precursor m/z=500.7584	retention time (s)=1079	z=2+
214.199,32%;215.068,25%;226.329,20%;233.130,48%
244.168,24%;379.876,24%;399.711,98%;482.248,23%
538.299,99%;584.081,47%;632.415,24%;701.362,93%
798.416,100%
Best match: TTPYYK(+72.02)R
ID confidence: fairly high
Runners-up: none
Modified residues: lactylation on K6
Molecular formula: C46H69N11O14
Calculated monoisotopic mass: 999.5025 Da
Share of listed intensity explained: 59%
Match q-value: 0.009
From protein: Pre-mRNA-splicing factor RBM22 (RBM22, Q9NW64)
Residues: 153-159
What each peak is: 538.299 y3 +YK(+72.02)R, 701.362 y4 +Y, 798.416 y5 +P, 399.711 y5^2

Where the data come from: The sample analysed here came from Homo sapiens. Conditions of this sample: strain: HepG2; material: cells; health: hepatoblastoma; genotype: wild type; extract: lysine lactylation peptide enrichment (pan anti-Kla). The proteins underwent trypsin digestion. Instrument and fragmentation method: Q Exactive HF, HCD.